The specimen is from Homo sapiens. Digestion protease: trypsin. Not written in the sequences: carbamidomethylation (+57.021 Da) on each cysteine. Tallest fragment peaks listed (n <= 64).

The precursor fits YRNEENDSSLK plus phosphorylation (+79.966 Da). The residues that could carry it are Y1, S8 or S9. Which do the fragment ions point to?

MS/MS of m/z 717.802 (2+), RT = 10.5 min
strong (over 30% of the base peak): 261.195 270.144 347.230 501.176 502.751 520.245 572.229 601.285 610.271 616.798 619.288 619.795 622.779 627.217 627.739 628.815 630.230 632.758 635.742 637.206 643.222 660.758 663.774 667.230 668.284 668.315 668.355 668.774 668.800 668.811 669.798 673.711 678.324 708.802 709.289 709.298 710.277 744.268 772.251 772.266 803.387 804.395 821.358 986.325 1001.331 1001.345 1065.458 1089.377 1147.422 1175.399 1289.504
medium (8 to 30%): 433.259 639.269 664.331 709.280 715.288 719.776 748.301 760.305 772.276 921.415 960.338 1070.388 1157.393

The peptide is Y(ph)RNEENDSSLK; the site is Y1. For b7²⁺ at 501.176, b4 at 643.222 and b5 at 772.266, Y1 gives a match and placement on S8 gives none. Putting the modification on Y1 matches y3 at 347.230, b4 at 643.222 and b5 at 772.266; putting it on S9 does not.

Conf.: 0.98
Explained peaks: {"y3": 347.23, "b7²⁺": 501.18, "b10-H2O²⁺": 635.74, "b4": 643.22, "parent-H3PO4²⁺": 668.81, "parent-H2O²⁺": 708.80, "parent-NH3²⁺": 709.29, "a5": 744.27, "b5": 772.27, "y8": 921.42, "b7": 1001.33, "b9-H2O": 1157.39, "b9": 1175.40}